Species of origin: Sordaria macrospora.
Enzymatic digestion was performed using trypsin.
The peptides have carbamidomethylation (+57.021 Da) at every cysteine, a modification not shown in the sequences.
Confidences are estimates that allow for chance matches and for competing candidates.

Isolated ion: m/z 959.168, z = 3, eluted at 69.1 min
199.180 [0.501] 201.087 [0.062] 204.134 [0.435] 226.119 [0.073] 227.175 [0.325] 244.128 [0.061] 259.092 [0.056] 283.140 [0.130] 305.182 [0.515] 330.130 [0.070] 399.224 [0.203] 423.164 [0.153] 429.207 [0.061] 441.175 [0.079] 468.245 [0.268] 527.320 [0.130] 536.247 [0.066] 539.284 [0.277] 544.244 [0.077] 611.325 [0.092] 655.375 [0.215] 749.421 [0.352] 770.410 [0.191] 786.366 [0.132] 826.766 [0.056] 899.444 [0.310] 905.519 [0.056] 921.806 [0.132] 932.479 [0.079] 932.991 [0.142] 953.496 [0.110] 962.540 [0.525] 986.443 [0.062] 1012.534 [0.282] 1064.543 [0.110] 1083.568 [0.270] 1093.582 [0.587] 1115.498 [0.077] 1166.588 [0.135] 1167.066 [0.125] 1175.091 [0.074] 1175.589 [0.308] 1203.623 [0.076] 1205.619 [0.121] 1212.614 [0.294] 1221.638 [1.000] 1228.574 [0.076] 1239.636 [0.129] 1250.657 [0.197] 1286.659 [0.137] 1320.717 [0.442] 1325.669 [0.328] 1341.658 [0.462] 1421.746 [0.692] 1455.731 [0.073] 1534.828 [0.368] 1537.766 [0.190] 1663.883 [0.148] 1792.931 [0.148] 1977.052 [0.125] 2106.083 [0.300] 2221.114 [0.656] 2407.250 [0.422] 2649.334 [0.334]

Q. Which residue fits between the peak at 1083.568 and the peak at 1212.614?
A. Peak-to-peak difference 129.046; matches glutamate (E), residue mass 129.043.

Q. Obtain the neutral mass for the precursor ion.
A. 2874.482 Da, obtained as 3 × (m/z − 1.00728).

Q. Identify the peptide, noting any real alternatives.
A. LLGDKQDELAEELTVQMGRPIAYTGK [99%]

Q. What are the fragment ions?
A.
1221.64 y11
1421.75 y13
2221.11 y20
1093.58 y10
962.54 y9
305.18 y3
199.18 a2
1341.66 b12
1320.72 y12
204.13 y2
1534.83 y14
749.42 y7
2649.33 y24
227.18 b2
899.44 b8
2106.08 y19
1212.61 b11
1012.53 b9
539.28 y5
1083.57 b10
468.25 y4
655.38 b6
399.22 b4
770.41 b7
1537.77 b14-H2O
1663.88 y15
1792.93 y16
1166.59 y21-NH3^2
527.32 b5
1977.05 y18
953.50 p-NH3^3
611.33 y11^2
932.48 y17^2
1203.62 y11-H2O
1175.09 y21^2
330.13 internal AEE
201.09 internal AE
429.21 internal GDKQ
244.13 internal DK
905.52 y8
259.09 internal EE

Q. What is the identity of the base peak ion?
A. The ion y11 accounts for m/z 1221.638: the last 11 residues (QMGRPIAYTGK), charge 1+.

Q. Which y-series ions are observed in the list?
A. y2, y3, y4, y5, y7, y8, y9, y10, y11, y12, y13, y14, y15, y16, y17, y18, y19, y20, y21 and y24.